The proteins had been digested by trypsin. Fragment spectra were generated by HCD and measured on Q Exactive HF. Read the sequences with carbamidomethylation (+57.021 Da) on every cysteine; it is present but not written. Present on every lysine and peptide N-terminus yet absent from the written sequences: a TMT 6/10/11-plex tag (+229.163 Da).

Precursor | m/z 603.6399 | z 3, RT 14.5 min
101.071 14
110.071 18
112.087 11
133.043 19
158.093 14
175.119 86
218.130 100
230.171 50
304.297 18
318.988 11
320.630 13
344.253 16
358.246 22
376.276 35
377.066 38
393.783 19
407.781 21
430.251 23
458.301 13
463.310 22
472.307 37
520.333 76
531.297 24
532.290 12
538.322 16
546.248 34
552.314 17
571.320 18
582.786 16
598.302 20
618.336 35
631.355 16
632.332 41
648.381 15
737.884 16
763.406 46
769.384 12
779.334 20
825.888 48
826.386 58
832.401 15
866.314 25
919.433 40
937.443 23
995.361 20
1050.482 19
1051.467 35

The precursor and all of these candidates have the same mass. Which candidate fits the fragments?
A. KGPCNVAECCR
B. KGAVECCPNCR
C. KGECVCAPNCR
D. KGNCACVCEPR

Answer: B

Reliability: confident, 99%
Annotation:
imm R-NH3: 112.09
imm C(cam): 133.04
y1-NH3: 158.09
y1: 175.12
cleaved tag: 230.17
b3^2: 358.25
b4^2: 407.78
b5^2: 472.31
y4: 546.25
b6^2: 552.31
b7^2: 632.33
b9^2: 737.88
y6: 866.31
y7: 995.36